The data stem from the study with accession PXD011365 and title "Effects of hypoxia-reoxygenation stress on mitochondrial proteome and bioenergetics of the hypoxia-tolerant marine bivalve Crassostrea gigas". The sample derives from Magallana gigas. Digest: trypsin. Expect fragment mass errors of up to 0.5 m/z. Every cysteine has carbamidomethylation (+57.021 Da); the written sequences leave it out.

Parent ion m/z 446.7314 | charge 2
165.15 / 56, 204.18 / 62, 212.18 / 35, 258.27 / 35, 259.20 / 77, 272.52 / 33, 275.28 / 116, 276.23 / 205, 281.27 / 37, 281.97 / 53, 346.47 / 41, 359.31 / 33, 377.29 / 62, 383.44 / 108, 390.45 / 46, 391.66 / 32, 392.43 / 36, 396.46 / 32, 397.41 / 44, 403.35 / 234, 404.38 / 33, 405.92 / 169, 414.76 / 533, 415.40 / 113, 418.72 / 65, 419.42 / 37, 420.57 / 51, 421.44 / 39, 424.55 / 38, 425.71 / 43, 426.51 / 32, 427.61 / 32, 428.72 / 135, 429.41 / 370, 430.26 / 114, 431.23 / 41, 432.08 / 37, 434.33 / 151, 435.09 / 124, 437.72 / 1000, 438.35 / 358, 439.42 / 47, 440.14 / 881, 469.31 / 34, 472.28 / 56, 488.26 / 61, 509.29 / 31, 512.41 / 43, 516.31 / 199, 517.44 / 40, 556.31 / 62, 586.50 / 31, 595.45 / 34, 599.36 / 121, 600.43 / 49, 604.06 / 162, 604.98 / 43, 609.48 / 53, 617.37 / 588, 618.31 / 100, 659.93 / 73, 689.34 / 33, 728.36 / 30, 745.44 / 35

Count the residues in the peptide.
Its length is 9 residues.

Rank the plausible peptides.
M[Oxidation]QTLGAAGK
Conf.: 0.99

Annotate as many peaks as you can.
437.72 = parent-H2O^2+ | 617.37 = y7 | 403.35 = y5 | 276.23 = b2 | 516.31 = y6 | 599.36 = y7-H2O | 275.28 = y3 | 259.20 = b2-NH3 | 377.29 = b3 | 204.18 = y2 | 472.28 = b4-H2O | 517.44 = y6 M+1 | 745.44 = y8 | 404.38 = y5 M+1 | 359.31 = b3-H2O | 689.34 = b7

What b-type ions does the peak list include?
b2, b3 and b7.

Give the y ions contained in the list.
y2, y3, y5, y6, y7 and y8.